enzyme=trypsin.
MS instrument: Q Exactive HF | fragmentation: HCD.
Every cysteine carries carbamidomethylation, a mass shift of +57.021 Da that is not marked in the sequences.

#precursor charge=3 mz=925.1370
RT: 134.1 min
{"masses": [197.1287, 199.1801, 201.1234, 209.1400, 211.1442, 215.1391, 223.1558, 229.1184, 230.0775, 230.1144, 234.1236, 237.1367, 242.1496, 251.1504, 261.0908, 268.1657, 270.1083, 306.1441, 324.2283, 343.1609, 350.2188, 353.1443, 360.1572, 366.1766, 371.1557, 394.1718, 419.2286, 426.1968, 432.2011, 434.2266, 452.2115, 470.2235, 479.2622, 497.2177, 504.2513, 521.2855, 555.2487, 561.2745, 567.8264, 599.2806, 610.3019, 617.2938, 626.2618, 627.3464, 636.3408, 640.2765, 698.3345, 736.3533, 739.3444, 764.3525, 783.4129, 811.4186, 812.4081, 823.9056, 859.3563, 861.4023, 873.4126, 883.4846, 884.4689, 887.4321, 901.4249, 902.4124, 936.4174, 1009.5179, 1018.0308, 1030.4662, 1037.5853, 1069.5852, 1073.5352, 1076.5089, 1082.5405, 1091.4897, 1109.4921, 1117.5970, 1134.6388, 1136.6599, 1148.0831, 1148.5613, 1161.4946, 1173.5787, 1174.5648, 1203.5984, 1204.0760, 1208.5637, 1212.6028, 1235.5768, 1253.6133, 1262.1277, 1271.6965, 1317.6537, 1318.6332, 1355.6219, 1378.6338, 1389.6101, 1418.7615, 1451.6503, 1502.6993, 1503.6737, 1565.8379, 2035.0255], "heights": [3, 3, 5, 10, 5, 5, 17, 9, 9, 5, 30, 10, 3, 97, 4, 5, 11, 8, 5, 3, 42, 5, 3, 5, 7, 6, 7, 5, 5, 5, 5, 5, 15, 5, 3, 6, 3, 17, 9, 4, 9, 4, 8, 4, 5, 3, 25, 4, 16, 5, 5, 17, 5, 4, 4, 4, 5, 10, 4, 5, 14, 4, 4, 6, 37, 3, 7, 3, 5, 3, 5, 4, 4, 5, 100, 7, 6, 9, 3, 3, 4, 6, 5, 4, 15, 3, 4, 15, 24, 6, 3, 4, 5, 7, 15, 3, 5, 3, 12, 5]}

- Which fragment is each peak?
  int(TV) 201.12, int(HV-CO) 209.14, int(PI) 211.14, a2 223.16, int(VE) 229.12, int(HV) 237.14, b2 251.15, int(EM) 261.09, int(PGD) 270.11, int(PIL) 324.23, b3 350.22, int(VEM) 360.16, int(HVE) 366.18, int(PGDT) 371.16, int(FFH) 432.20, int(PGDTV) 470.22, b4 479.26, int(HVEM) 497.22, y5 504.25, b10²⁺ 555.25, y6 561.27, y11²⁺ 567.83, b5 610.30, int(PGDTVF) 617.29, y12-H2O²⁺ 627.35, y7 698.33, b6 739.34, y14²⁺ 783.41, y8 811.42, y16²⁺ 883.48, y19-NH3²⁺ 1009.52, y19²⁺ 1018.03, y10 1037.59, y20-H2O²⁺ 1073.54, y20²⁺ 1082.54, b10-H2O 1091.49, b10 1109.49, y11 1134.64, y21²⁺ 1148.08, y22-H2O²⁺ 1203.60, y22-NH3²⁺ 1204.08, b11 1208.56, y22²⁺ 1212.60, y23-NH3²⁺ 1253.61, y23²⁺ 1262.13, y12 1271.70, b12 1355.62, y13 1418.76, b13 1502.70, y14 1565.84

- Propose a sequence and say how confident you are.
  IHVEMEPGDTVFFHPILIHGSGANR [secure, 99%]

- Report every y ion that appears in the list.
  y5, y6, y7, y8, y10, y11, y12, y13, y14, y16, y19, y20, y21, y22 and y23.

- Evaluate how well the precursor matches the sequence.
  Expected m/z 925.1341; deviation +3.1 ppm.

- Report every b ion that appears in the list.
  b2, b3, b4, b5, b6, b10, b11, b12 and b13.

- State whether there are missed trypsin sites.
  No.